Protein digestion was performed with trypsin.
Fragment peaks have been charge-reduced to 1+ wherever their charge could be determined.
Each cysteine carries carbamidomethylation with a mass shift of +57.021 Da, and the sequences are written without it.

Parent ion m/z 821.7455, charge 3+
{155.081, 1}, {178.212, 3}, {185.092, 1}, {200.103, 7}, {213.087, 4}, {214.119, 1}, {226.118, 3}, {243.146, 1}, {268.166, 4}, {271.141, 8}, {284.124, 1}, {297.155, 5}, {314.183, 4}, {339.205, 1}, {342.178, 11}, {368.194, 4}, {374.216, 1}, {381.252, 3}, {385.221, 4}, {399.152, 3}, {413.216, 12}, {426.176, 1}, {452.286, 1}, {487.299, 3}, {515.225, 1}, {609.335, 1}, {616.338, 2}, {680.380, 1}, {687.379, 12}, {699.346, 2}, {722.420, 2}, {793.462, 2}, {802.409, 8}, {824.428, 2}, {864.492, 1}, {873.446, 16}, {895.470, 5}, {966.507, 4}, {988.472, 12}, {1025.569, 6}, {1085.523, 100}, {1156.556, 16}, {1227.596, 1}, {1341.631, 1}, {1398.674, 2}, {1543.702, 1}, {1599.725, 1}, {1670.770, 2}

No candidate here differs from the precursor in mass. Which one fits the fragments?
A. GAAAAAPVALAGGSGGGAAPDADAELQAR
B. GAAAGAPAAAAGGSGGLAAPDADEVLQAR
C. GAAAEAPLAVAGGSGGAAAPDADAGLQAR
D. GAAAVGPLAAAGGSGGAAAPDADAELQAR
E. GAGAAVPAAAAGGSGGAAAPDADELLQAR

A, sequence GAAAAAPVALAGGSGGGAAPDADAELQAR. Matched b and y fragment ions: 22 for A, 4 for B, 4 for C, 12 for D and 3 for E.

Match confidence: 99%
What each peak is:
ion	m/z
y3	374.22
y4	487.30
y5	616.34
y6	687.38
y7	802.41
y8	873.45
y9	988.47
y10	1085.52
y11	1156.56
y12	1227.60
y14	1341.63
y15	1398.67
y18	1599.73
y19	1670.77
b3	200.10
b4	271.14
b5	342.18
b6	413.22
b8	609.34
b9	680.38
b10	793.46
b11	864.49
a4	243.15
a5	314.18
a6	385.22
PD-CO internal	185.09
PD internal	213.09
AAA internal	214.12
APV internal	268.17
APD internal	284.12
GAAP internal	297.16
AAPV internal	339.21
PVAL internal	381.25
PDAD internal	399.15
PVALA internal	452.29